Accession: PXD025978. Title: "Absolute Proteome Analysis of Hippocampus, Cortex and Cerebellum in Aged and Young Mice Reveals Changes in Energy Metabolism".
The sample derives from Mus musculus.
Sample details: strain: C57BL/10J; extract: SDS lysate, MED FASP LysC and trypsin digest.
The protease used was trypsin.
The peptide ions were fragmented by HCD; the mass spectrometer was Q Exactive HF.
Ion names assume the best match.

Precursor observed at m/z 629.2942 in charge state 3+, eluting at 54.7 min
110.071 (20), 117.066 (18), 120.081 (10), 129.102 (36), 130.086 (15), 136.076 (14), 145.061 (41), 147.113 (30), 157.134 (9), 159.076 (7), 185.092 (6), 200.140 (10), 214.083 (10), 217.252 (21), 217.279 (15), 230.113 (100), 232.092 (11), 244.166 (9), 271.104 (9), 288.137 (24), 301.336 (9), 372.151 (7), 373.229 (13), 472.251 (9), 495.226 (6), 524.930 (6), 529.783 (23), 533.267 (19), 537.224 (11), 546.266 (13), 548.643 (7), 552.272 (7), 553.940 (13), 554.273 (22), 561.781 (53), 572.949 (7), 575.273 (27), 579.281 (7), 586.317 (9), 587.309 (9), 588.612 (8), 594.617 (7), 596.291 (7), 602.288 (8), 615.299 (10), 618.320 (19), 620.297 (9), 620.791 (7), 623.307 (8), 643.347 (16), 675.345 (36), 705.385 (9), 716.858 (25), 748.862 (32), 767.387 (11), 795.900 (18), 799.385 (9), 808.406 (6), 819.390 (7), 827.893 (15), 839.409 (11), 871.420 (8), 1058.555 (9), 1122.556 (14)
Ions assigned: y1 147.11; y9^2 533.27; y10 1122.56; y10^2 561.78; y11^2 618.32; y12^2 675.35; y13^2 748.86; y14^2 799.39; y15^2 827.89; y16^2 871.42; b2 145.06; b3 232.09; y1-H2O 129.10; y1-NH3 130.09; y5-CH4SO 643.35; y10-CH4SO 1058.56; y10-CH4SO^2 529.78; y13-CH4SO^2 716.86; y14-CH4SO^2 767.39; y15-CH4SO^2 795.90; y15-NH3^2 819.39; y16-CH4SO^2 839.41; b3-H2O 214.08; b4-H2O 271.10; b5-H2O 372.15; a2 117.07
Shortlist:
1) SGSGTM[Oxidation]NLGGSLTRQM[Oxidation]EK, very strong
Error: -3.3 ppm | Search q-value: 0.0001 | Observed mass: 1884.861 Da